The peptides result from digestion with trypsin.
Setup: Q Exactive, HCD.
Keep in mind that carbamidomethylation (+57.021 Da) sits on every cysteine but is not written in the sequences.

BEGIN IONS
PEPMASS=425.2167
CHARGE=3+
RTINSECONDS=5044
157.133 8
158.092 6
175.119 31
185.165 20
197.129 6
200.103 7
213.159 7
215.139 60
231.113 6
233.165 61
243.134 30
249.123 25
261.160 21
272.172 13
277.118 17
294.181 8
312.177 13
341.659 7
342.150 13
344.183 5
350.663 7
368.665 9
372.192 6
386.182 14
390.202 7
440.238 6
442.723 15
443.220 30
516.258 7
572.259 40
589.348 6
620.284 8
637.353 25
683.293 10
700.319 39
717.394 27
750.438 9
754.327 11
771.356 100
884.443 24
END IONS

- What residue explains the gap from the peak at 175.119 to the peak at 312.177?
  They sit 137.058 apart, and that matches histidine (H) (residue mass 137.059).

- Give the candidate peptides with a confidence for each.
  LEFLAQEMHR
Reliability: secure

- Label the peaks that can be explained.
  771.36 = y6 | 233.17 = int. FL-28 | 215.14 = a2 | 572.26 = y4 | 700.32 = y5 | 175.12 = y1 | 243.13 = b2 | 443.22 = y3 | 249.12 = int. EF-28 | 884.44 = y7 | 261.16 = int. FL | 277.12 = int. EF | 442.72 = y7^2+ | 386.18 = y6^2+ | 312.18 = y2 | 342.15 = y5-17^2+ | 754.33 = y6-17 | 683.29 = y5-17 | 341.66 = y5-18^2+ | 200.10 = int. AQ | 516.26 = y8^2+ | 350.66 = y5^2+ | 390.20 = b3 | 372.19 = b3-18 | 158.09 = y1-17

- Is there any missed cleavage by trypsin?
  It has none.

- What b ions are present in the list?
  b2 and b3.